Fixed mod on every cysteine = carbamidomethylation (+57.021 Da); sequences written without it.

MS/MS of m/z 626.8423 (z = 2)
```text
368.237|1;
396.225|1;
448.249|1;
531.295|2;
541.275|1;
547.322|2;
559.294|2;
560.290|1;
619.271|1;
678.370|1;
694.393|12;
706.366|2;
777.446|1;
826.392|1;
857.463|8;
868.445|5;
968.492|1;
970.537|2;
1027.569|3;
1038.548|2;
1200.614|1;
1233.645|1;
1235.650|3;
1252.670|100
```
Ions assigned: 448.249 -> y4+, 547.322 -> y5+, 694.393 -> y6+, 857.463 -> y7+, 970.537 -> y8+, 1027.569 -> y9+, 396.225 -> b4+, 559.294 -> b5+, 706.366 -> b6+, 541.275 -> b5-H2O+, 531.295 -> a5+, 678.370 -> a6+, 1252.670 -> parent+
Sequence: KN[Ammonia-loss]GLYFVATTR (confidence 65%)

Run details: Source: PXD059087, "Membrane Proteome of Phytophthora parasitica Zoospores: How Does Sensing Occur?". The material is from Phytophthora nicotianae. Experimental condition: material: zoospore flagella membrane fraction; time: zoospore stage; medium: V8 liquid medium, then 2% water agar for 7 days, zoospores released in water; extract: membrane-enriched (Mem-PER), SDS-PAGE gel band in-gel tryptic digest. Proteins were cut into peptides with trypsin. Analysis was carried out on timsTOF Pro.